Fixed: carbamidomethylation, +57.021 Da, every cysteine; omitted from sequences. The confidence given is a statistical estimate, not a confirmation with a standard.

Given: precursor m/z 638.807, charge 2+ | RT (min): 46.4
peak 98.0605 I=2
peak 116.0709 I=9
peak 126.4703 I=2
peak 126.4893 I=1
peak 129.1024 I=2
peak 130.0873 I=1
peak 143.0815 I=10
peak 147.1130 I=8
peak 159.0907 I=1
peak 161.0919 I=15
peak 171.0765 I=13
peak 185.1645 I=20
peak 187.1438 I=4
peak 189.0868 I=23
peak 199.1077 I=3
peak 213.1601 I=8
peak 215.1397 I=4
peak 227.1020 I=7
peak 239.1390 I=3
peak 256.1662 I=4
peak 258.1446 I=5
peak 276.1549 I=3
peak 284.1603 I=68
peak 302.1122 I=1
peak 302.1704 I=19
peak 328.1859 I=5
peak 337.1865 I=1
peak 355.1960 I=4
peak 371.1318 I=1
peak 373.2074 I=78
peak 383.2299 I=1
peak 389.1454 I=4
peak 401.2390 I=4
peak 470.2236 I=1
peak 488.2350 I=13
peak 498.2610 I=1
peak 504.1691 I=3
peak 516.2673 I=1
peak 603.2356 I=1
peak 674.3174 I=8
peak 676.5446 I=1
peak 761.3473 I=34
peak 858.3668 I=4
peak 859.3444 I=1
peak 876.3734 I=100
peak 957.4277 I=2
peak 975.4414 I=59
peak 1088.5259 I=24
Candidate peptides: {"STLVDSWDPEK": "99%"}
PTMs: none
Elemental formula: C56H85N13O21
Theoretical neutral mass: 1275.5983 Da
Backbone bonds with an ion: 9 of 10
Source protein: Oxysterol-binding protein (SMACR_04218, A0A8S8ZQZ7)
Location: 277-287
Species: Sordaria macrospora
Measured neutral mass: 1275.599 Da
Residues whose order the peaks leave open: S1-T2
Labelled peaks:
| m/z | ion |
|---|---|
| 129.1024 | y1-H2O+ |
| 130.0873 | y1-NH3+ |
| 147.1130 | y1+ |
| 159.0907 | W immonium |
| 161.0919 | a2+ |
| 171.0765 | b2-H2O+ |
| 185.1645 | int LV-CO |
| 187.1438 | int TL-CO |
| 189.0868 | b2+ |
| 199.1077 | int PE-CO |
| 213.1601 | int LV |
| 215.1397 | int TL |
| 227.1020 | int PE |
| 258.1446 | y2-H2O+ |
| 276.1549 | y2+ |
| 284.1603 | b3-H2O+ |
| 302.1122 | int WD |
| 302.1704 | b3+ |
| 328.1859 | int LVD |
| 355.1960 | y3-H2O+ |
| 371.1318 | int DSW-H2O |
| 373.2074 | y3+ |
| 383.2299 | b4-H2O+ |
| 389.1454 | int DSW |
| 401.2390 | b4+ |
| 470.2236 | y4-H2O+ |
| 488.2350 | y4+ |
| 498.2610 | b5-H2O+ |
| 504.1691 | int DSWD |
| 516.2673 | b5+ |
| 674.3174 | y5+ |
| 761.3473 | y6+ |
| 858.3668 | y7-H2O+ |
| 859.3444 | y7-NH3+ |
| 876.3734 | y7+ |
| 957.4277 | y8-H2O+ |
| 975.4414 | y8+ |
| 1088.5259 | y9+ |

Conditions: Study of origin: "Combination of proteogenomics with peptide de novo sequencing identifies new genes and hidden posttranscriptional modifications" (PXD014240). The sample originates from Sordaria macrospora. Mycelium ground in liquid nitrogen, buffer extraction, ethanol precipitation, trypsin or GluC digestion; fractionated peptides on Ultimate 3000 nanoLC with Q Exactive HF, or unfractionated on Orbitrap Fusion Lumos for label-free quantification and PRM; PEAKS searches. The sample: strain: R19027 (wild type); genotype: wild type; genome: PRJNA391581; material: mycelium; time: 7 days; medium: BMM liquid medium; method: trypsin digestion, pH 8. The peptides come from proteins digested with trypsin.